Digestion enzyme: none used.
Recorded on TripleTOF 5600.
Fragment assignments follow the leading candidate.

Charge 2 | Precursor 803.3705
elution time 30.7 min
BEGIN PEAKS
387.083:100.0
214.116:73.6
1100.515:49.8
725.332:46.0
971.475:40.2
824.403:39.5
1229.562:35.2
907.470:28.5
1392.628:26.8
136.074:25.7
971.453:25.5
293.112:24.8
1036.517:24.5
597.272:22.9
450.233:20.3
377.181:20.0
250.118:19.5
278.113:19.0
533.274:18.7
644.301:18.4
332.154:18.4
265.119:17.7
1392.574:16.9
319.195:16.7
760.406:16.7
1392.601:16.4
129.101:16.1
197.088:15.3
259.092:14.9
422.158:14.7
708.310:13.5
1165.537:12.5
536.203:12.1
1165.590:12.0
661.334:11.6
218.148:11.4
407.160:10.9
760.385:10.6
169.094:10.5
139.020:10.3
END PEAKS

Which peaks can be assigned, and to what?
218.15: y2, 319.20: y3, 450.23: y4, 597.27: y5, 725.33: y6, 824.40: y7, 971.48: y8, 1100.52: y9, 1229.56: y10, 1392.63: y11, 214.12: b2, 377.18: b3, 129.10: y1-H2O, 533.27: y5-CH4SO, 661.33: y6-CH4SO, 708.31: y6-NH3, 760.41: y7-CH4SO, 907.47: y8-CH4SO, 1036.52: y9-CH4SO, 197.09: b2-NH3, 250.12: internal NY-CO, 259.09: internal EE, 265.12: internal YE-CO, 278.11: internal NY, 293.11: internal YE, 407.16: internal NYE, 422.16: internal YEE, 536.20: internal NYEE, 136.07: Imm-Y

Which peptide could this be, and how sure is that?
VNYEEFVQM[+15.9949]MTAK
Estimated confidence: probable, 85%
Also possible: VNYEEFVQMM[+15.9949]TAK (outside chance, 15%)

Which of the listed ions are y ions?
y2, y3, y4, y5, y6, y7, y8, y9, y10 and y11.